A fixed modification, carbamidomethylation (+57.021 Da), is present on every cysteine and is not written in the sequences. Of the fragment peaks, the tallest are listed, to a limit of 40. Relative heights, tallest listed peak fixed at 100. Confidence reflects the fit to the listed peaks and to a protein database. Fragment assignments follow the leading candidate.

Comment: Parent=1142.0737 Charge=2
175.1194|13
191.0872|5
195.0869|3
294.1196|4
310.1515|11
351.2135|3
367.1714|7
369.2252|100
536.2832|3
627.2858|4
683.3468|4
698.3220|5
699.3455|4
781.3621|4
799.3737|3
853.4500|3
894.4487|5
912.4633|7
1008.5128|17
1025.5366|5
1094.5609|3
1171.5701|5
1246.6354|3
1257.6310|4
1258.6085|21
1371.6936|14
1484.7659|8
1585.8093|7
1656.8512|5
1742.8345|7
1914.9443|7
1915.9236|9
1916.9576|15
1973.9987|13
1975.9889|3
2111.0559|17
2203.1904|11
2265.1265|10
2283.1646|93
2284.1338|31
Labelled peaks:
m/z 175.1194: y1 +R
m/z 369.2252: y3 +PP
m/z 683.3468: y7
m/z 1008.5128: y10 +PVE
m/z 1171.5701: y11 +Y
m/z 1258.6085: y12 +S
m/z 1371.6936: y13 +L
m/z 1484.7659: y14 +L
m/z 1585.8093: y15 +T
m/z 1656.8512: y16 +A
m/z 1916.9576: y18 +PY
m/z 1973.9987: y19 +G
m/z 2111.0559: y20 +H
m/z 310.1515: b3 +TAH
m/z 367.1714: b4 +G
m/z 627.2858: b6 +PY
m/z 698.3220: b7 +A
m/z 799.3737: b8 +T
m/z 912.4633: b9 +L
m/z 1025.5366: b10 +L
m/z 1914.9443: b19
m/z 351.2135: y3-H2O
m/z 781.3621: b8-H2O
m/z 894.4487: b9-H2O
m/z 1094.5609: b11-H2O
m/z 1257.6310: b12-H2O
m/z 195.0869: internal HG
ID: TAHGPYATLLSYPVEAAGDPPR
Estimated confidence: very strong, 99%
Modifications: none | Molecular formula: C103H155N27O32 | Bonds covered: 13 of 21 | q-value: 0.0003 | From protein: 8-demethylnovobiocic acid synthase (novL4, A0ABY3Z7V1) | Location: 186-207 | Precursor neutral mass: 2282.133 Da | Order taken from the database: T1-A2, P5-Y6, P13-E15, A16-D19

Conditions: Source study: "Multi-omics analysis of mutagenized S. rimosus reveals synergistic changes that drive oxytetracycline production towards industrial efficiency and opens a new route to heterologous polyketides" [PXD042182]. Species: Streptomyces rimosus subsp. rimosus. Conditions of this sample: material: cells. Proteins were cut into peptides with trypsin. Analysis was carried out on Q Exactive HF. Fragments with a clear isotope pattern were recalculated as singly charged ions.